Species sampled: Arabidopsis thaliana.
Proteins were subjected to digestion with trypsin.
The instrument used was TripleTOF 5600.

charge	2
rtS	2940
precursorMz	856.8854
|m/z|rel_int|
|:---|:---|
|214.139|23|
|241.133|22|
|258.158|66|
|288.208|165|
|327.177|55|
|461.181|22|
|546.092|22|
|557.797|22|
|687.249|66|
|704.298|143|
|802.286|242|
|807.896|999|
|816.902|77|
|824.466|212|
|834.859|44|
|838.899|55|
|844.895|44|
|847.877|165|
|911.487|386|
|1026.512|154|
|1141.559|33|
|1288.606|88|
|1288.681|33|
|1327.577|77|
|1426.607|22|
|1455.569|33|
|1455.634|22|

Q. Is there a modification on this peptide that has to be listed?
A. Yes: phosphorylation on S3.

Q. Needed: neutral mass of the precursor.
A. The calculation (m/z − 1.00728) × 2 returns 1711.756 Da.

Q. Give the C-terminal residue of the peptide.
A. Arginine (R)

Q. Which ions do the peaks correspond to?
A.
288.208 y2 +LR
824.466 y8
911.487 y9 +S
1026.512 y10 +D
1141.559 y11 +D
1288.606 y12 +F
1455.634 y13 +S[+79.9663]
258.158 b2 +TR
687.249 b5 +S[+79.9663]FD
802.286 b6 +D
241.133 b2-NH3
327.177 b3-H3PO4
704.298 b6-H3PO4
1327.577 b13-H3PO4
807.896 precursor-H3PO4^2
847.877 precursor-H2O^2

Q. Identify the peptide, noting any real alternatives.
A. TRS[+79.9663]FDDSPPAAAELR - firm

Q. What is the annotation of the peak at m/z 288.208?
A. That's y2 at m/z 288.208, in other words the last 2 residues (LR), charge 1+.

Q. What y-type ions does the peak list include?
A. y2, y8, y9, y10, y11, y12 and y13.

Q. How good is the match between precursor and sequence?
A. That is an error of -0.3 ppm, since the calculated m/z is 856.8856.